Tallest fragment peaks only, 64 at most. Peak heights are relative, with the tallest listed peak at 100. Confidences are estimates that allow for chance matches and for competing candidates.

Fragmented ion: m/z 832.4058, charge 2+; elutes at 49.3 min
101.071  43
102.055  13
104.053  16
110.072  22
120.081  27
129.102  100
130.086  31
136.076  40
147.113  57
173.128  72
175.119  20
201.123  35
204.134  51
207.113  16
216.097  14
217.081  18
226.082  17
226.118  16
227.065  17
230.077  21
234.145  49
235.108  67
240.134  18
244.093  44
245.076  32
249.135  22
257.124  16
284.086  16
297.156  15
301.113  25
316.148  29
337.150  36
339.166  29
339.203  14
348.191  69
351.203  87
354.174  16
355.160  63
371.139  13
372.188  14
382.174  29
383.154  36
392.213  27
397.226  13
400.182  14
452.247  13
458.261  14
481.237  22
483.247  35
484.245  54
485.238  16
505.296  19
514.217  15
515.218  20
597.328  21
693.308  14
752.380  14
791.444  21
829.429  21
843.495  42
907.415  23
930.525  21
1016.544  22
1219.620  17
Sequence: SLDESDSSPLQLSASK
Match confidence: 0.99
Other candidates: n/a
PTMs: none
Formula: C68H114N18O30
Mass error: +1.3 ppm
Share of listed intensity explained: 31%
Protein's organism: Drosophila melanogaster
Observed mass: 1662.797 Da
Peak assignments: immonium Q (101.071) | immonium E (102.055) | y1-H2O (129.102) | y1-NH3 (130.086) | y1 (147.113) | a2 (173.128) | b2 (201.123) | y2 (234.145) | b3 (316.148) | int. PLQ (339.203) | y4 (392.213) | y5 (505.296) | b5-H2O (514.217) | y8 (843.495) | y9 (930.525) | y12 (1219.620)

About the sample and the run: The sample was obtained from Drosophila melanogaster. Cleavage enzyme: trypsin. Fragmentation by HCD; spectra measured on Q Exactive.